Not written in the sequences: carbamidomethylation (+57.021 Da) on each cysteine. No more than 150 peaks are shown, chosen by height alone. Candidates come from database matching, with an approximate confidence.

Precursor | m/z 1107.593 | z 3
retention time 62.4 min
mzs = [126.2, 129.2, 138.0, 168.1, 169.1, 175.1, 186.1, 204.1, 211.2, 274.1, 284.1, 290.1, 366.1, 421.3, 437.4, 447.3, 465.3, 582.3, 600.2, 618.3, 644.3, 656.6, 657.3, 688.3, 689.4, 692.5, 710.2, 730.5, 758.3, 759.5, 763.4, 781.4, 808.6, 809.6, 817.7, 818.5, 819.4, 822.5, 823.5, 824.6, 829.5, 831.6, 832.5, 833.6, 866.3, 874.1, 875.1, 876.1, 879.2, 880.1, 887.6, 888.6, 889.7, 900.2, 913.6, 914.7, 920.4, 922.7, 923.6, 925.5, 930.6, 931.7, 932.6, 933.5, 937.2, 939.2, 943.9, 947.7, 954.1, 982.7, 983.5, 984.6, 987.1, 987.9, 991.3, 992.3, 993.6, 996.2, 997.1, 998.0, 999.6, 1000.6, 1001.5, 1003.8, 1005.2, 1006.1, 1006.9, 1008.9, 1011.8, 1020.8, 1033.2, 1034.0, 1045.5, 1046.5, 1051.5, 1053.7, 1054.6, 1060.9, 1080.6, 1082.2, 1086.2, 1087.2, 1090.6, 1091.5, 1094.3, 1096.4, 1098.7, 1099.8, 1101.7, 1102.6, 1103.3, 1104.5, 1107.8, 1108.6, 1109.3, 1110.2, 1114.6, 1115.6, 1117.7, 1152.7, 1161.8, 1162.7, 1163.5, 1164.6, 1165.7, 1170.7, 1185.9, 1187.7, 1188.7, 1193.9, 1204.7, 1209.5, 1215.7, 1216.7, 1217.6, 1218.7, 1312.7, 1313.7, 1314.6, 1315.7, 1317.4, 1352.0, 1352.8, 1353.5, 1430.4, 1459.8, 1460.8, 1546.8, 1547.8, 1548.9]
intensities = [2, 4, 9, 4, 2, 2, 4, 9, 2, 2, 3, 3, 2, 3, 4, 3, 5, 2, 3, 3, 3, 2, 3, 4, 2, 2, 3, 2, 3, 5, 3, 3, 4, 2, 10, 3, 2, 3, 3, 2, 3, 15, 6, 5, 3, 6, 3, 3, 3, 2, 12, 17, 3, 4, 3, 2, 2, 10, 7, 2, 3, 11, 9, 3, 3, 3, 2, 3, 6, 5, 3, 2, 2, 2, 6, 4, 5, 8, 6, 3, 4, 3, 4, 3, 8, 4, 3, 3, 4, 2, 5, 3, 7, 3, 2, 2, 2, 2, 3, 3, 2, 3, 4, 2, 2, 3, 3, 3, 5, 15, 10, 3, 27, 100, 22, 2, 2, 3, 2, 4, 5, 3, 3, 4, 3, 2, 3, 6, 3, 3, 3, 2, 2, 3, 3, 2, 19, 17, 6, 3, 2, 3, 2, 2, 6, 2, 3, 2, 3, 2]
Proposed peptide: ECSKLPLRITYYHLSFPTNIQAPAVVFR (confidence 0.90)
Modifications: only the fixed ones
Formula: C154H238N40O40S
Theoretical neutral mass: 3319.7540 Da
Share of listed intensity explained: 18%
Bonds covered: 13 of 27
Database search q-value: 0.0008
Protein match: Isoform C of Fibulin-1 (FBLN1, P23142-4)
Residues: 578-605
Species: Homo sapiens
Order taken from the database: E1-C2, S3-L5, P6-H13, N19-I20, P23-V25, V26-F27
What each peak is:
  175.1 y1+
  290.1 b2+
  421.3 y3+
  618.3 b5+
  688.3 y6+
  689.4 y6+ 13C
  759.5 y7+
  831.6 b13++
  887.6 y8+
  922.7 b15-H2O++
  931.7 b15++
  996.2 b16-H2O++
  1005.2 b16++
  1114.6 y10+
  1215.7 y11+
  1217.6 b20++
  1312.7 y12+
  1313.7 y12+ 13C
  1317.4 b22++
  1459.8 y13+
  1546.8 y14+

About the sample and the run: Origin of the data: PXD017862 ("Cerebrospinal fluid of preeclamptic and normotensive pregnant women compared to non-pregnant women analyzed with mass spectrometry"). Sample source (organism): Homo sapiens. Recorded for this sample: material: cerebrospinal fluid; clinical group: non-pregnant. Digestion of the proteins employed trypsin. These are HCD spectra acquired on Orbitrap Fusion Lumos. Expect fragment mass errors of up to 0.5 m/z.